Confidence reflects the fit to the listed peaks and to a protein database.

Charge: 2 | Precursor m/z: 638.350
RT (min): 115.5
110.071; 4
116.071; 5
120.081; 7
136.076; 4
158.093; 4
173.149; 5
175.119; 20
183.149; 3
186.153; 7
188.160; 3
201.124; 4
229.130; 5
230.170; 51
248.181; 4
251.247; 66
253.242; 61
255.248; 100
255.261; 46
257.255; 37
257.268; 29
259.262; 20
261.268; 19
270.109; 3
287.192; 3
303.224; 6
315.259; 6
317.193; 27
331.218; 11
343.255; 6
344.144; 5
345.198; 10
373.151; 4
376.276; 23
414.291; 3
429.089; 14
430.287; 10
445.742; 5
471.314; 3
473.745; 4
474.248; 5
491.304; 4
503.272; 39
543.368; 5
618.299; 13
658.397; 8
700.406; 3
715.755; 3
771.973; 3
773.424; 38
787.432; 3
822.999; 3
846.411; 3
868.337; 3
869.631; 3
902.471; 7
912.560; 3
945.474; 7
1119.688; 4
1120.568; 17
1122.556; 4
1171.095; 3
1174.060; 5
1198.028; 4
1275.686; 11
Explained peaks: y1 +R 175.119, y3 +AA 317.193, y4 +W 503.272, y5 +D 618.299, y7 +LD 846.411, y8 +V 945.474, b1 +(+229.16)-T 331.218, b2 +V 430.287, b3 +L 543.368, b4 +D 658.397, b5 +D 773.424, y1-NH3 158.093, y2-NH3 229.130, a1 303.224, p 1275.686, internal-LDD 344.144, internal-DWA 373.151, tag ion 230.170
Proposed sequence: (+229.16)-TVLDDWAAR 99%
Formula: C54[13C]4H91N14[15N]O17
Theoretical neutral mass: 1274.6822 Da
Share of listed intensity explained: 32%
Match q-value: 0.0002
Neutral mass: 1274.685 Da
Order taken from the database: none

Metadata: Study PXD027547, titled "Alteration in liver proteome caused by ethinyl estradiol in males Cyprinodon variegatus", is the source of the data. Species of origin: Cyprinodon variegatus. Experimental condition: run type: fraction series; material: liver; sex: male; TMT mix: 5 ethinyl estradiol 100 ng/L pools and 5 solvent control (DMSO) pools; time: 7 days exposure. Protease used: trypsin. Run on LTQ Orbitrap Elite.